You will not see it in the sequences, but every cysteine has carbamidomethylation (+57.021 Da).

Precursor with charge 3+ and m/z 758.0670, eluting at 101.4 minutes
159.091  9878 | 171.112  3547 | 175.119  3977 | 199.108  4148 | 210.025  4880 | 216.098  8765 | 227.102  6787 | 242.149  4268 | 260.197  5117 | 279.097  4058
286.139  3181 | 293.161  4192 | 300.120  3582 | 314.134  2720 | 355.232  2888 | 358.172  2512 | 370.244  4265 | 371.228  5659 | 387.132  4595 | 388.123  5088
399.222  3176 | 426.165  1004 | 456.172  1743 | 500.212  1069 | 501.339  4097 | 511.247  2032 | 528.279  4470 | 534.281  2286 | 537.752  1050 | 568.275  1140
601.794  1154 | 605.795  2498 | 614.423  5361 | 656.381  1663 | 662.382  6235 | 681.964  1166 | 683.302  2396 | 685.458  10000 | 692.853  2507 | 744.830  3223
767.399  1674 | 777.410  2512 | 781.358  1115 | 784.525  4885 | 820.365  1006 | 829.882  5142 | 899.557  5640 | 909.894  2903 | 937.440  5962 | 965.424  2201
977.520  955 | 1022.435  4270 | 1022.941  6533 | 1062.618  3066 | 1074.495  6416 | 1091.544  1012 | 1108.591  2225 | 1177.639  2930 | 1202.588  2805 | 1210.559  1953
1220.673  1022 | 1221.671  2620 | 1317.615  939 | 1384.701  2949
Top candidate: KNDGIKEFYDYDVALIQLK, 0.99
Mass error: +0.2 ppm
Cleavages seen: 11 of 18
From protein: C3/C5 convertase (LOC106563698, A0A1S3L2E5)
Residues: 560-578
Neutral mass: 2271.179 Da
Order not fixed by the main ion series: K1-D3, G4-I5, E7-Y9, I16-Q17, L18-K19
Annotation: 685.458 [y6] | 371.228 [y3-17] | 899.557 [y8] | 614.423 [y5] | 829.882 [b14^2] | 260.197 [y2] | 784.525 [y7] | 528.279 [b5] | 370.244 [y3-18] | 501.339 [y4] | 744.830 [b12^2] | 286.139 [internal-DGI] | 399.222 [internal-DVAL] | 1062.618 [y9] | 1177.639 [y10] | 355.232 [internal-LIQ] | 358.172 [b3] | 605.795 [b10^2] | 511.247 [b5-17] | 1210.559 [b10] | 767.399 [b7-18] | 656.381 [b6] | 568.275 [internal-KEFY] | 426.165 [internal-FYD]

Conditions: Organism(s): Salmo salar. Recorded for this sample: material: blood plasma. Digestion was done with trypsin. Analysis was carried out on Q Exactive.